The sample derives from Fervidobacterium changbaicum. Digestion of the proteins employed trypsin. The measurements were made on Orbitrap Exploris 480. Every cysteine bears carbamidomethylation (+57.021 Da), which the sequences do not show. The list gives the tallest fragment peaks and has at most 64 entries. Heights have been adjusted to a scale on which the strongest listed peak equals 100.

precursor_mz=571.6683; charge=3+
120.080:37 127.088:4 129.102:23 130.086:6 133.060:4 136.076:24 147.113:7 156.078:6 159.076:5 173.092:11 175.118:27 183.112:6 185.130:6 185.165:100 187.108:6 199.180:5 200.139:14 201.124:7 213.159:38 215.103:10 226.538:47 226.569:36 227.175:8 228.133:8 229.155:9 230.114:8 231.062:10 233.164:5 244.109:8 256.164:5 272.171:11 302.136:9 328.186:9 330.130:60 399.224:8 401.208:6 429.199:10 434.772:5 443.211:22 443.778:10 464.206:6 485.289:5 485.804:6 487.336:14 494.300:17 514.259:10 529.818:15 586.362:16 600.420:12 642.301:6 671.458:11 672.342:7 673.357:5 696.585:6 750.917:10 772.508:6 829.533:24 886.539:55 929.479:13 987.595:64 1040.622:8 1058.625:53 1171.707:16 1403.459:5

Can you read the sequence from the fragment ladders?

Precursor m/z 571.6683 at 3+ works out to 1711.983 Da neutral mass.

Take water plus a proton (19.018) as the start and read the y series from the C-terminus:
y1 175.118: +156.100 = R
y(n) 487.336: +312.218 = tentatively R + R
y(n) 600.420: +113.084 = L/I
y(n) 671.458: +71.038 = A
y(n) 772.508: +101.050 = T
y(n) 829.533: +57.025 = G
y(n) 886.539: +57.006 = G
y(n) 987.595: +101.056 = T
y(n) 1058.625: +71.030 = A
y(n) 1171.707: +113.082 = L/I
Between the last y ion and the whole peptide (MH+): 541.28 = a stretch that the mass alone does not identify

Reading from the N-terminal end, the b series starts at a proton (1.007):
b2 213.159: +212.152 = tentatively L/I + V, order unknown
b3 328.186: +115.027 = D
b4 443.211: +115.025 = D

Joining the ladders at b 443.211 and y 1171.707: 99.08 = V

That gives [212.152]DDVLATGGTAL[312.218]R; these steps do not settle the rest. L is written for L/I.

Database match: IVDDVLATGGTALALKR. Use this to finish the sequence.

212.152 Da is IV, whose residues add up to 212.152.
312.218 Da is ALK, whose residues add up to 312.216.
Peptide mass: 1711.983 Da (calculated).

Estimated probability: 99%
Annotation: 185.165 [a2], 987.595 [y10], 330.130 [VDD internal], 886.539 [y9], 1058.625 [y11], 213.159 [b2], 175.118 [y1], 829.533 [y8], 443.211 [b4], 494.300 [y10 2+], 586.362 [y12 2+], 1171.707 [y12], 529.818 [y11 2+], 200.139 [y3-NH3 2+], 487.336 [y4], 600.420 [y5], 173.092 [AT internal], 671.458 [y6], 429.199 [VDDV internal], 215.103 [VD internal], 750.917 [y15 2+], 231.062 [DD internal], 443.778 [y9 2+], 328.186 [b3], 230.114 [ATG internal], 1040.622 [y11-H2O], 399.224 [DVLA internal], 187.108 [VD-CO internal], 772.508 [y7], 185.130 [LA internal], 159.076 [TG internal], 256.164 [ALA internal], 485.289 [y10-H2O 2+], 434.772 [y9-H2O 2+]